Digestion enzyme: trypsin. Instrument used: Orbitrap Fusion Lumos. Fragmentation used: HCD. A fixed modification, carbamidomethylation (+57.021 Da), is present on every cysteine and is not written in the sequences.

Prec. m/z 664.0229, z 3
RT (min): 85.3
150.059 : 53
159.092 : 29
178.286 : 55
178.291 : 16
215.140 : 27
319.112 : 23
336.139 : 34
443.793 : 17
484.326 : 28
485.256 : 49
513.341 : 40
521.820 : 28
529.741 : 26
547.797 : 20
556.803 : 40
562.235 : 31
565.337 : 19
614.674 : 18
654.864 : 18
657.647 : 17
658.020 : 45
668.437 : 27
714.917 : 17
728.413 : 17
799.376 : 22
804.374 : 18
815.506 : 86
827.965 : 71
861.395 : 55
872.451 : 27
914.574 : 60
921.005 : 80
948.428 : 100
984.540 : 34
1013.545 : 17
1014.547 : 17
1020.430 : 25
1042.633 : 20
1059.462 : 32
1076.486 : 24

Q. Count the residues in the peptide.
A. Residues: 17.

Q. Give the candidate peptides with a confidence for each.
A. IKLLEAFVQSGNKPEWM
Reliability: 99%
Alternative assignments: none close

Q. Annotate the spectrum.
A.
- y1, 150.059
- y2, 336.139
- y4, 562.235
- y6, 804.374
- y7, 861.395
- y8, 948.428
- y9, 1076.486
- b6, 668.437
- b7, 815.506
- b8, 914.574
- b9, 1042.633
- b9 2+, 521.820
- b10 2+, 565.337
- b13 2+, 714.917
- b15 2+, 827.965
- b16 2+, 921.005
- y9-NH3, 1059.462
- y9-H2O 2+, 529.741
- parent-H2O 3+, 658.020
- immonium W, 159.092

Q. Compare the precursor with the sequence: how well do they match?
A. The theoretical m/z is 664.0204, which gives an error of +3.8 ppm.